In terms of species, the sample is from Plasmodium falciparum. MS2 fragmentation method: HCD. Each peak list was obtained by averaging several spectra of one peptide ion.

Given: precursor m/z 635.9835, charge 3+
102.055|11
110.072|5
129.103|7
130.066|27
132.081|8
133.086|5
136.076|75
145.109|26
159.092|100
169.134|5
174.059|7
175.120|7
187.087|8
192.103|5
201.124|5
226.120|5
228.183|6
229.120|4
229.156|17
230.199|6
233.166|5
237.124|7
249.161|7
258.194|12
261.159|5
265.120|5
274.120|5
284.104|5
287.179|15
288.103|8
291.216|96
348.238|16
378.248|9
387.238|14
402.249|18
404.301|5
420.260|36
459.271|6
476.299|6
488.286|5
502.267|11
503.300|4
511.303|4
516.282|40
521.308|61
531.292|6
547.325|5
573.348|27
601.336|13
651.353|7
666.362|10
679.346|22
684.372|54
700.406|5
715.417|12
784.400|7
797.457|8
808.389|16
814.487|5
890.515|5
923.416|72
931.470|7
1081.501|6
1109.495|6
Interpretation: [+144.1021]-LEEYEDWLYTEK[+144.1021]
Estimated probability: 0.99
Molecular formula: C83[13C]6H128N16[15N]2O28
Ions assigned:
102.055: E immonium
136.076: Y immonium
145.109: tag ion
159.092: W immonium
230.199: a1
237.124: int YT-CO
258.194: b1
261.159: y3++
265.120: int YT
291.216: y1
387.238: b2
402.249: y2-H2O
420.260: y2
488.286: a3
503.300: y3-H2O
516.282: b3
521.308: y3
651.353: a4
666.362: y4-H2O
679.346: b4
684.372: y4
797.457: y5
808.389: b5
923.416: b6
1081.501: a7
1109.495: b7